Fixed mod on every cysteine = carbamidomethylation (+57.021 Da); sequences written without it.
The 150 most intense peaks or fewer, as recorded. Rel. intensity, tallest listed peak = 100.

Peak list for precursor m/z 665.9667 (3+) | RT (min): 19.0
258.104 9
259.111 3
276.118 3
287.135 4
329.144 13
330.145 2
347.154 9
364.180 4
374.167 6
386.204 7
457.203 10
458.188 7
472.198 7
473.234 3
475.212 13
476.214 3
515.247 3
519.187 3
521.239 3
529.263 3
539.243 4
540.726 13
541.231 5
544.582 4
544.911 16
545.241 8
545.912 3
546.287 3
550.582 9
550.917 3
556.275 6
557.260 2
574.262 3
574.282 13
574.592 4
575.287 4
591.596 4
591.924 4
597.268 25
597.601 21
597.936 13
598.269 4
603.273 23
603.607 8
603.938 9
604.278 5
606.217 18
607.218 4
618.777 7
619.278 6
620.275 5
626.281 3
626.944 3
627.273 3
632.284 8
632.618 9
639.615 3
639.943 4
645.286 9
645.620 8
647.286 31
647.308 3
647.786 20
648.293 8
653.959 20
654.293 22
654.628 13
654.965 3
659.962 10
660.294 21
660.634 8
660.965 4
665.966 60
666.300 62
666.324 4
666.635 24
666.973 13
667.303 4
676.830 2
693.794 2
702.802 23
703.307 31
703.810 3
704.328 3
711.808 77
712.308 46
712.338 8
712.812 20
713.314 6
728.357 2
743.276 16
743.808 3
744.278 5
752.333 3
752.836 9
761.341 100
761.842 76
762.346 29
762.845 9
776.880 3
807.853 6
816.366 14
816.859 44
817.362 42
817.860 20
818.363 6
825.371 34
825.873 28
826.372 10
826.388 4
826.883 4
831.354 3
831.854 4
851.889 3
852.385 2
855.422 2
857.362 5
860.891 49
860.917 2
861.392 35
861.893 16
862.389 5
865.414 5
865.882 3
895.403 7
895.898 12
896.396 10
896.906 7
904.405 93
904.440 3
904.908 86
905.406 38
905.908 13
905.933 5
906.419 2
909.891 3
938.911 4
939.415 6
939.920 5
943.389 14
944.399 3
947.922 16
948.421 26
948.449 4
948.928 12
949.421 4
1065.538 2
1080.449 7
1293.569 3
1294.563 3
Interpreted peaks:
| m/z | ion |
|---|---|
| 761.341 | y13(2+) |
| 904.405 | y16(2+) |
| 904.908 | y16(2+) isotope |
| 711.808 | y12(2+) |
| 761.842 | y13(2+) isotope |
| 666.300 | precursor(3+) isotope |
| 665.966 | precursor(3+) |
| 860.891 | y15(2+) |
| 712.308 | y12(2+) isotope |
| 816.859 | y14-NH3(2+) |
| 817.362 | y14-NH3(2+) isotope |
| 905.406 | y16(2+) 2nd isotope |
| 861.392 | y15(2+) isotope |
| 825.371 | y14(2+) |
| 647.286 | y11(2+) |
| 703.307 | y12-H2O(2+) isotope |
| 762.346 | y13(2+) 2nd isotope |
| 825.873 | y14(2+) isotope |
| 948.421 | y17(2+) isotope |
| 666.635 | precursor(3+) 2nd isotope |
| 702.802 | y12-H2O(2+) |
| 603.273 | y16(3+) |
| 660.294 | precursor-NH3(3+) |
| 712.812 | y12(2+) 2nd isotope |
| 817.860 | y14-NH3(2+) 2nd isotope |
| 647.786 | y11(2+) isotope |
| 606.217 | y4 |
| 947.922 | y17(2+) |
| 861.893 | y15(2+) 2nd isotope |
| 743.276 | y5 |
| 943.389 | y7 |
| 816.366 | y14-H2O(2+) |
| 905.908 | y16(2+) 3rd isotope |
| 574.282 | b6 |
| 540.726 | y8(2+) |
| 329.144 | b4-H2O |
| 475.212 | b5 |
| 666.973 | precursor(3+) 3rd isotope |
| 948.928 | y17(2+) 2nd isotope |
| 895.898 | y16-NH3(2+) |
| 659.962 | precursor-H2O(3+) |
| 457.203 | b5-H2O |
| 826.372 | y14(2+) 2nd isotope |
| 896.396 | y16-NH3(2+) isotope |
| 762.845 | y13(2+) 3rd isotope |
| 632.618 | y17(3+) isotope |
| 258.104 | b3-H2O |
| 603.938 | y16(3+) 2nd isotope |
| 752.836 | y13-NH3(2+) |
| 347.154 | b4 |
| 632.284 | y17(3+) |
| 660.634 | precursor-NH3(3+) isotope |
| 603.607 | y16(3+) isotope |
| 648.293 | y11(2+) 2nd isotope |
| 895.403 | y16-H2O(2+) |
| 472.198 | y7(2+) |
| 618.777 | y10(2+) |
| 458.188 | b5-NH3 |
| 1080.449 | y8 |
| 896.906 | y16-NH3(2+) 2nd isotope |
| 386.204 | internal-SAQV |
| 818.363 | y14-NH3(2+) 3rd isotope |
| 713.314 | y12(2+) 3rd isotope |
| 939.415 | y17-NH3(2+) |
| 374.167 | internal-SSAQ |
| 619.278 | y10(2+) isotope |
| 556.275 | b6-H2O |
| 541.231 | y8(2+) isotope |
| 862.389 | y15(2+) 3rd isotope |
| 939.920 | y17-NH3(2+) isotope |
| 744.278 | y5 isotope |
| 607.218 | y4 isotope |
| 575.287 | b6 isotope |
| 287.135 | internal-SAQ |
| 660.965 | precursor-NH3(3+) 2nd isotope |
| 574.592 | y15(3+) isotope |
| 938.911 | y17-H2O(2+) |
| 1293.569 | y11 |
| 476.214 | b5 isotope |
| 752.333 | y13-H2O(2+) |
| 574.262 | y15(3+) |
| 703.810 | y12-H2O(2+) 2nd isotope |
| 546.287 | a6 |
| 851.889 | y15-H2O(2+) |
| 276.118 | b3 |
| 944.399 | y7 isotope |
| 1294.563 | y11 isotope |
| 519.187 | y3 |
| 852.385 | y15-H2O(2+) isotope |
| 330.145 | b4-H2O isotope |
| 557.260 | b6-NH3 |
Putative peptide: TSSAQVEGGVHSLHSY[+79.9663]EK (high, 99%)
Modified residues: phosphorylation on Y16
Molecular formula: C81H127N24O33P
Mass error: +2.4 ppm
Cleavages seen: 13 of 17
Measured neutral mass: 1994.878 Da

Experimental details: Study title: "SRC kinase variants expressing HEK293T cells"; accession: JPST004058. Organism of origin: Homo sapiens. Cleavage enzyme: trypsin.